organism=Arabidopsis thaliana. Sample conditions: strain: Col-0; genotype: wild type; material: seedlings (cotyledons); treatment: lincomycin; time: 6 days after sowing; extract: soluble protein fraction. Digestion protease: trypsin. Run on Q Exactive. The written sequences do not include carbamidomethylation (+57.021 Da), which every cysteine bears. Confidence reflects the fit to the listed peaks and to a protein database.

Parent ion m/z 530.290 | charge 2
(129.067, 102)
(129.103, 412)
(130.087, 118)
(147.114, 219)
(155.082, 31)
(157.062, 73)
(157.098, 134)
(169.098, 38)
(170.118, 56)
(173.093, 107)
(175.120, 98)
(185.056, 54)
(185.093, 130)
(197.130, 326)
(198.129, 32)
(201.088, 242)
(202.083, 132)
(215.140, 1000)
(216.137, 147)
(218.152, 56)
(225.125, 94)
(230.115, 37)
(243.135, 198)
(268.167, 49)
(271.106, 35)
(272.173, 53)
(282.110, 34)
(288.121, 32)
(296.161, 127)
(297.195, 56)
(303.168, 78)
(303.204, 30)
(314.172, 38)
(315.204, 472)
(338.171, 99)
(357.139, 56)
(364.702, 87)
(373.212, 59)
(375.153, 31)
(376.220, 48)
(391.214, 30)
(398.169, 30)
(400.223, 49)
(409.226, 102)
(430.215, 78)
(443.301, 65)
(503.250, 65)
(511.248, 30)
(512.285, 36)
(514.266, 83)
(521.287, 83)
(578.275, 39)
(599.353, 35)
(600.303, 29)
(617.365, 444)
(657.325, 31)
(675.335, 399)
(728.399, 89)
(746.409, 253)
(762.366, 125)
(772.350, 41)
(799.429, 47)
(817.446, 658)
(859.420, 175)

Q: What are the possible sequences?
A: EIAESSKPAK
Chance of being right: 99%

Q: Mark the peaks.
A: y1+ = 147.114; y2+ = 218.152; y3+ = 315.204; y4+ = 443.301; y6+ = 617.365; y7+ = 746.409; y8+ = 817.446; y8++ = 409.226; b2+ = 243.135; b3+ = 314.172; y1-H2O+ = 129.103; y1-NH3+ = 130.087; y3-H2O+ = 297.195; y6-H2O+ = 599.353; y7-H2O+ = 728.399; y7-H2O++ = 364.702; y8-H2O+ = 799.429; y8-H2O++ = 400.223; b2-H2O+ = 225.125; b3-H2O+ = 296.161; a2+ = 215.140; parent-H2O++ = 521.287; int. PA = 169.098; int. AE-CO = 173.093; int. AE = 201.088; int. SK = 216.137; int. AES = 288.121; int. SSK = 303.168; int. AESS = 375.153

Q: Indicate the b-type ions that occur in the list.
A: b2 and b3.

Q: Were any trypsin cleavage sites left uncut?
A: No.